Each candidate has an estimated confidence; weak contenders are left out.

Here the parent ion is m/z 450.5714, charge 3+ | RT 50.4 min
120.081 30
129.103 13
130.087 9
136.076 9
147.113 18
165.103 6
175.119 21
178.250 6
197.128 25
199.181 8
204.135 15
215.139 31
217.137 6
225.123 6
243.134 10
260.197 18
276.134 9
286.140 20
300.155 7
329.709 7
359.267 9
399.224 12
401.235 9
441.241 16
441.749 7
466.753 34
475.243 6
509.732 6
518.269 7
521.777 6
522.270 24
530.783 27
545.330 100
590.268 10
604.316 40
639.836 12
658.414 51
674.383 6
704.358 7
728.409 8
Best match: AAFQMIEEVRR
ID confidence: 0.99
Other candidates: none
PTMs: none
Chemical formula: C58H96N18O17S
Mass error: +0.2 ppm
Backbone bonds with an ion: 6 of 10
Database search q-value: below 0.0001
Observed mass: 1348.692 Da
Order not fixed by the main ion series: I6-R10
Peaks accounted for: immonium F 120.081 | y1 175.119 | y6^2+ 401.235 | y7^2+ 466.753 | y8-18^2+ 521.777 | y8-17^2+ 522.270 | y8^2+ 530.783 | y9^2+ 604.316 | y10^2+ 639.836

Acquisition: The sample was taken from Moorella thermoacetica ATCC 39073. Sample details: strain: ATCC 39073. Protein digestion was performed with trypsin. The measurements used Orbitrap Fusion Lumos as the mass spectrometer and HCD for fragmentation.